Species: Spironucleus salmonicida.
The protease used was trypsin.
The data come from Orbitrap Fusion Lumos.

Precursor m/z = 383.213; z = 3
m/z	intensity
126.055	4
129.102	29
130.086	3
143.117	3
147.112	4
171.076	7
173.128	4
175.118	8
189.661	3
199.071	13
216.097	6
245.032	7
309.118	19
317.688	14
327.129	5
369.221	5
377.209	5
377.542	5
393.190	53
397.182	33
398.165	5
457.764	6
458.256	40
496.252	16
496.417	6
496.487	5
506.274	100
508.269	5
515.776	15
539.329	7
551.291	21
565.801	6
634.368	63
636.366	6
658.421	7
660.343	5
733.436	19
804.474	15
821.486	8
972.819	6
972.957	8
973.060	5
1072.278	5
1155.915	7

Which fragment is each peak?
506.274  y_4
634.368  y_5
393.190  y_3
458.256  y_8-NH3^2
397.182  b_4-H2O
733.436  y_6
496.252  b_5-H2O
804.474  y_7
317.688  y_5^2
199.071  b_2-NH3
175.118  y_1
457.764  y_8-H2O^2
216.097  b_2
398.165  b_4-NH3
327.129  b_3-NH3
369.221  b_7-H2O^2
377.542  precursor-H2O^3 isotope
377.209  precursor-H2O^3

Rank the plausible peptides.
QSQAVKLSMR (prob. 99%)

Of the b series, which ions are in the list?
b2.